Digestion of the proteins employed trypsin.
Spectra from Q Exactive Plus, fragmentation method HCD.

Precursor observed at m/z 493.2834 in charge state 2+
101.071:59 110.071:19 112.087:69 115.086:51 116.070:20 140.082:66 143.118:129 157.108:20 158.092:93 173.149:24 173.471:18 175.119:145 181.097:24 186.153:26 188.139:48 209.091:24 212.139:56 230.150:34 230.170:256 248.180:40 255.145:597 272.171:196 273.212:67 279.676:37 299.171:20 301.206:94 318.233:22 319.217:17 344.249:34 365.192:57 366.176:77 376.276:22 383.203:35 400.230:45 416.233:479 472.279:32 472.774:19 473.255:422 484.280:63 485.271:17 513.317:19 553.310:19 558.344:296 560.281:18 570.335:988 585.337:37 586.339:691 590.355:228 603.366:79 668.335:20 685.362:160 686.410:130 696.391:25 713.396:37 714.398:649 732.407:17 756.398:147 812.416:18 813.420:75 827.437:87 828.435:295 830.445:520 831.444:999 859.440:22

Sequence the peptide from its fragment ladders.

Precursor record: m/z 493.2834 | charge 2+ | neutral mass 984.552 Da.

The y-ion series, read from the C-terminus, with a start of 19.018 (water plus a proton):
y1 175.119: +156.101 = R
y2 272.171: +97.052 = P
y3 400.230: +128.059 = Q
y4 513.317: +113.087 = L/I
y5 570.335: +57.018 = G
y6 685.362: +115.027 = D
Remainder from the last y ion to MH+: 300.20 = A with the terminal +229.16

b ladder as read from the N-terminus, with a proton (1.007) as the base:
b1 301.206: +300.199 = A with the terminal +229.16
b2 416.233: +115.027 = D
b3 473.255: +57.022 = G
b4 586.339: +113.084 = L/I
b5 714.398: +128.059 = Q
Gap between the last b ion and the whole peptide (MH+, less water): 253.15 = a gap that fits P + R (order open)

This spectrum was matched to (+229.16)-ADGIQPR, which has a computed mass of 984.556 Da. Telling L from I takes more than these masses.

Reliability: 99%
Annotation: imm(Q) 101.071; imm(R-17) 112.087; y(1)-18 157.108; y(1)-17 158.092; y(1) 175.119; whole tag 230.170; y(2)-17 255.145; y(2) 272.171; a(1) 273.212; internal-GIQ 299.171; b(1) 301.206; y(3)-17 383.203; y(3) 400.230; b(2) 416.233; b(3) 473.255; precursor-18(2+) 484.280; y(4) 513.317; y(5)-17 553.310; a(4) 558.344; y(5) 570.335; b(4) 586.339; y(6)-17 668.335; y(6) 685.362; b(5)-18 696.391; b(5) 714.398